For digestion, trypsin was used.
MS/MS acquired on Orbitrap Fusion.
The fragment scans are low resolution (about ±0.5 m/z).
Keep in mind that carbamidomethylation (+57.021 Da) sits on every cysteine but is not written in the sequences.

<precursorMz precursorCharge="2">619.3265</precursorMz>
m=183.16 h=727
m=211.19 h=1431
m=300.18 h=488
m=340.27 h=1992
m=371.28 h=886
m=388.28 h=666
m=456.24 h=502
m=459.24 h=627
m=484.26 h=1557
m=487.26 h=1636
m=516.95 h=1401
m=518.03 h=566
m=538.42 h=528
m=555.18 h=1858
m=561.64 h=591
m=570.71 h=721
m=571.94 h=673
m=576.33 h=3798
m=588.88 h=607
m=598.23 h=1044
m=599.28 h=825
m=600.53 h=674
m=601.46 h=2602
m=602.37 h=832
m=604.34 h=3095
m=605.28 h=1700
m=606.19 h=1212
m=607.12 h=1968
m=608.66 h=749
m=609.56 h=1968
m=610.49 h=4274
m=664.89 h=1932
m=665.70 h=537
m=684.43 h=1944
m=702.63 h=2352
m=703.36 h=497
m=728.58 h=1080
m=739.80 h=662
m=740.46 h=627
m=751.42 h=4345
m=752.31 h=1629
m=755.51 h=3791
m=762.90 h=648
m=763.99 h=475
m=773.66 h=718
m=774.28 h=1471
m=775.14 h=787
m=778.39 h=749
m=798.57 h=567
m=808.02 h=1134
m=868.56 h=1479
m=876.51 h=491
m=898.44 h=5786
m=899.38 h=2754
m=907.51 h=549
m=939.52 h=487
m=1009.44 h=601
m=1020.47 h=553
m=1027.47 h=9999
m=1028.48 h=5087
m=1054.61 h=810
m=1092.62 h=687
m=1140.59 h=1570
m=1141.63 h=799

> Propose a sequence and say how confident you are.
PLEFFSEGIAK
Posterior probability: 0.99

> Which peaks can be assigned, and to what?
{"388.28": "y4", "604.34": "y6 +SE", "751.42": "y7 +F", "898.44": "y8 +F", "1027.47": "y9 +E", "1140.59": "y10 +L", "570.71": "y10^2", "211.19": "b2 +PL", "340.27": "b3 +E", "487.26": "b4 +F", "907.51": "b8", "1020.47": "b9 +I", "371.28": "y4-17", "1009.44": "y9-18", "703.36": "b6-18", "183.16": "a2", "459.24": "a4", "610.49": "parent-18^2", "752.31": "y7 isotope", "899.38": "y8 isotope", "1028.48": "y9 isotope", "1141.63": "y10 isotope"}

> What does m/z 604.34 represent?
That peak, m/z 604.34, is y6: the last 6 residues (SEGIAK), charge 1+.